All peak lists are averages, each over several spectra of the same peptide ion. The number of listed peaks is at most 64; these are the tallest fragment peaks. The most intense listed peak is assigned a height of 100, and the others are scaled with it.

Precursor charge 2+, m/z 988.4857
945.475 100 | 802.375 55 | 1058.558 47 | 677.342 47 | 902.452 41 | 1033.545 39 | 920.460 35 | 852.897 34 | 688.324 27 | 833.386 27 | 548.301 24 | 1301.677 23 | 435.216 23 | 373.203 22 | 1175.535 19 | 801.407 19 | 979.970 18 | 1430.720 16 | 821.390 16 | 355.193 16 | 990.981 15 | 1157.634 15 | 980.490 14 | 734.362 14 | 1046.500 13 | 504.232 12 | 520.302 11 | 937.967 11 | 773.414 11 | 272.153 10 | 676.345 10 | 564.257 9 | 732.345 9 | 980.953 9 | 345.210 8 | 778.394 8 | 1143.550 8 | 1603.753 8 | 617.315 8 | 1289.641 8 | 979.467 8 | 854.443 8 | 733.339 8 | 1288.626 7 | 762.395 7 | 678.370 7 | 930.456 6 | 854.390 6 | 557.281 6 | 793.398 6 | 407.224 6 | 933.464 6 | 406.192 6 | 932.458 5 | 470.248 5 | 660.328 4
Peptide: TGITPSMIENVTDLEAER, probability 0.99
Formula: C82H138N22O32S
Theoretical neutral mass: 1974.9568 Da
Explained intensity: 46%
Identified fragments: 504.232 (y4), 617.315 (y5), 732.345 (y6), 833.386 (y7), 932.458 (y8), 1046.500 (y9), 1175.535 (y10), 1288.626 (y11), 1603.753 (y14), 802.375 (y14++), 852.897 (y15++), 937.967 (y17++), 272.153 (b3), 373.203 (b4), 470.248 (b5), 557.281 (b6), 688.324 (b7), 801.407 (b8), 930.456 (b9), 1143.550 (b11), 355.193 (b4-H2O), 345.210 (a4), 660.328 (a7), 773.414 (a8), 902.452 (a9), 979.467 (parent-H2O++), 979.970 (parent-NH3++), 733.339 (y6 isotope), 933.464 (y8 isotope), 1289.641 (y11 isotope)

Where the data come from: Sampled organism(s): Zea mays. Fragment ions were generated by CID.